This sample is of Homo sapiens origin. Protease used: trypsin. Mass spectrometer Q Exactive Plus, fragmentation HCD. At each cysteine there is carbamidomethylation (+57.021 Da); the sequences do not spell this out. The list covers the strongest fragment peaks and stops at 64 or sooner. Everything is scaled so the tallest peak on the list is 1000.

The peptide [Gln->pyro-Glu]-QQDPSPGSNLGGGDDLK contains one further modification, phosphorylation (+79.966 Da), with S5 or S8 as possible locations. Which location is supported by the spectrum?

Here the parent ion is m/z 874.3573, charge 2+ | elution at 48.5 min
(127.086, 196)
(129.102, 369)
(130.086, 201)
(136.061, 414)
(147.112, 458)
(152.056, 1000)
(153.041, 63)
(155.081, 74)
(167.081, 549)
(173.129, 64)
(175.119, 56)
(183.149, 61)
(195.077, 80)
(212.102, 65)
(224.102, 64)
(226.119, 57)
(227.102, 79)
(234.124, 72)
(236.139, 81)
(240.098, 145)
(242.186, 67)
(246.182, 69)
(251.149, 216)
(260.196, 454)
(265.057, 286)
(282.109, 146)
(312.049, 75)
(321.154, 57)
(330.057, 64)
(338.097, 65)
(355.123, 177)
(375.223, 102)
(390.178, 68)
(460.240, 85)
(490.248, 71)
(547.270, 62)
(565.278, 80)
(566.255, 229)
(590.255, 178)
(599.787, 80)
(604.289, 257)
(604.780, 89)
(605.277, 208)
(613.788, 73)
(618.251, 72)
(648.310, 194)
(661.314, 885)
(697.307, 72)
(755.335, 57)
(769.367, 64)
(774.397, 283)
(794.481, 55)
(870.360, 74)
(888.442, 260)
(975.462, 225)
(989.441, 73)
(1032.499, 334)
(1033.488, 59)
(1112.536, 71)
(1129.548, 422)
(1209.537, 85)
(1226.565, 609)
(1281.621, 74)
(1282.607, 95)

It sits on S5: [Gln->pyro-Glu]-QQDPS[Phospho]PGSNLGGGDDLK. Checked against y10 at 975.462, y11 at 1032.499 and y12 at 1129.548: S5 fits, no fit for S8.

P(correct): 90%
Identified fragments:
y7 661.314
y1 147.112
y2 260.196
y12 1129.548
y1-18 129.102
y11 1032.499
internal-PS[Phospho] 265.057
y8 774.397
y9 888.442
y6 604.289
y10 975.462
y1-17 130.086
internal-PG-28 127.086
y14-98^2+ 648.310
b3 355.123
b2 240.098
y3 375.223
y12^2+ 565.278
y13-98^2+ 599.787
internal-PG 155.081
b10-98 989.441
y14^2+ 697.307
b6-98 618.251
y4 490.248
y2-18 242.186
a2 212.102
b3-17 338.097
y5 547.270